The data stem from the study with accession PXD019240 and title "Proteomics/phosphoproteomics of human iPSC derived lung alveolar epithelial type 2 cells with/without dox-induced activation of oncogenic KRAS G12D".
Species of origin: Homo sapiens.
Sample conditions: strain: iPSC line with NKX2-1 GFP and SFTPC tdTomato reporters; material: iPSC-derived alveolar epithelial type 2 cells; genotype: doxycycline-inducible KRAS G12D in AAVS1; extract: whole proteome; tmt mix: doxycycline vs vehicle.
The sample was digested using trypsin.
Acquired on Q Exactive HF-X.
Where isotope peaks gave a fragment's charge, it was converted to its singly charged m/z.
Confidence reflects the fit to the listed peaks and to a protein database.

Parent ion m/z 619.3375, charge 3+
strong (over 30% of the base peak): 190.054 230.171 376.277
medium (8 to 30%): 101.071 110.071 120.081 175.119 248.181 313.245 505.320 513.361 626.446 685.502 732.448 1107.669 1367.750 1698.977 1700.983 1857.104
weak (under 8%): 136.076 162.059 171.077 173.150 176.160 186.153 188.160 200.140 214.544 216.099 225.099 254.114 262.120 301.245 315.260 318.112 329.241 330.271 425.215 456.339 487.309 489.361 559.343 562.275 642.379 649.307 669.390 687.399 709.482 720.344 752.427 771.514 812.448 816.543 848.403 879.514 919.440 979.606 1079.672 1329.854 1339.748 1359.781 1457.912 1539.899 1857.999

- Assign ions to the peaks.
  * 101.071 = Imm-Q
* 120.081 = Imm-F
* 162.059 = a1
* 190.054 = b1
* 230.171 = cleaved tag
* 254.114 = b2-CH4SO
* 318.112 = b2
* 376.277 = y1
* 487.309 = y2-H2O
* 505.320 = y2
* 559.343 = int SNK(tmt)
* 687.399 = int QSNK(tmt)
* 732.448 = y4
* 812.448 = b5-CH4SO
* 879.514 = y5

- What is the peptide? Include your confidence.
  * (ac)-M(ox)QSNK(tmt)TFNLEK(tmt) - confident, 99%

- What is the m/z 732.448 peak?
  The peak at m/z 732.448 comes from y4, that is, the last 4 residues (NLEK), charge 1+.